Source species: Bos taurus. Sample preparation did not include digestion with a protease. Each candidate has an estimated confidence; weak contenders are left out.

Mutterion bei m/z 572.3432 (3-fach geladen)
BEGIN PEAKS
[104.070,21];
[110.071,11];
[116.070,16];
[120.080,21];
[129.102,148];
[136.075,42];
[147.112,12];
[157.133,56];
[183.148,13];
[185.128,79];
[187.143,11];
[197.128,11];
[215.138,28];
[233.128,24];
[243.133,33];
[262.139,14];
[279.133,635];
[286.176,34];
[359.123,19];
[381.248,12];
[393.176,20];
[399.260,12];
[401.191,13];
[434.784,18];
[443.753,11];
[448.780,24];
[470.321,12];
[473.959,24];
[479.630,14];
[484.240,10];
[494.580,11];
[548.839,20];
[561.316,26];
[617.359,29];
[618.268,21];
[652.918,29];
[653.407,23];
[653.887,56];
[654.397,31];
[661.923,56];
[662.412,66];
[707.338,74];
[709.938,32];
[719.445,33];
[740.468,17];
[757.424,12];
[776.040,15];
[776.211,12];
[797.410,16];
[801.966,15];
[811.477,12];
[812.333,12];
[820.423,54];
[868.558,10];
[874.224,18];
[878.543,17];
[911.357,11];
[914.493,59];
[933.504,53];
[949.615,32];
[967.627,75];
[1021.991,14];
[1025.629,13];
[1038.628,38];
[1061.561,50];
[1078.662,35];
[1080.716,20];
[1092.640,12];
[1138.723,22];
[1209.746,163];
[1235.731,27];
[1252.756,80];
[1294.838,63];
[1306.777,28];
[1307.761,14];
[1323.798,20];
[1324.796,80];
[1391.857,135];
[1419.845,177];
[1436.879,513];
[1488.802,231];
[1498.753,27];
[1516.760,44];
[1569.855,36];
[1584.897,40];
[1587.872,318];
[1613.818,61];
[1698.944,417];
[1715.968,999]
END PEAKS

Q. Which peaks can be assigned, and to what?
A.
279.133	y2
1436.879	b13
1419.845	b13-NH3
1209.746	b11
185.128	b2
967.627	b9
157.133	a2
661.923	b12^2+
136.075	Imm-Y
1584.897	y14-NH3
286.176	b3
709.938	b13-H2O^2+
949.615	b9-H2O
652.918	b12-H2O^2+
653.407	b12-NH3^2+
393.176	y3
1080.716	b10
434.784	b8^2+
740.468	b7
381.248	b4-H2O
399.260	b4
868.558	b8

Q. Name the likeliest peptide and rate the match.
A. IATLKVNKVIEINPY 99%
Probable co-eluting peptide: KVADKIQLISNMLDK, 3+, precursor 572.66. Ions: y1 147.112, y2 262.139, y6 707.338, y7 820.423, y8 933.504, y9 1061.561, y13 1488.802, b14 1569.855, y14 1587.872